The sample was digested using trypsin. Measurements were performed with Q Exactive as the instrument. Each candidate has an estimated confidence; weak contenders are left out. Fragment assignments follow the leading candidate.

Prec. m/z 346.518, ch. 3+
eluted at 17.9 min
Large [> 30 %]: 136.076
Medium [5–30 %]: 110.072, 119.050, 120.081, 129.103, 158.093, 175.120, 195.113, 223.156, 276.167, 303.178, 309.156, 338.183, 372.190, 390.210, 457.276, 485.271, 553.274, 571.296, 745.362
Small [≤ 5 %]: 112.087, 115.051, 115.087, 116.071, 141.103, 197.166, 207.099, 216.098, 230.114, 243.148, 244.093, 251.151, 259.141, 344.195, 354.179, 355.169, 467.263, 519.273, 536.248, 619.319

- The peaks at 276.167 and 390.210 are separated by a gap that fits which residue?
  The separation is 114.043, consistent with asparagine (N) at residue mass 114.043.

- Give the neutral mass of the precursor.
  1036.532 Da, i.e. (m/z − 1.00728) × 3.

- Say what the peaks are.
  y1 (175.120); y2 (276.167); y3 (390.210); y4 (553.274); b3 (243.148); b4 (372.190); b5 (485.271); y1-NH3 (158.093); y2-NH3 (259.141); y4-NH3 (536.248); b4-H2O (354.179); b5-H2O (467.263); a4 (344.195); a5 (457.276); precursor^2+ (519.273); int GG (115.051); int NT (216.098); int GGE (244.093); immonium R-NH3 (112.087); immonium Y (136.076)

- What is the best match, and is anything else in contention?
  KGGELYNTR
Est. probability: 99%
Could also be: n/a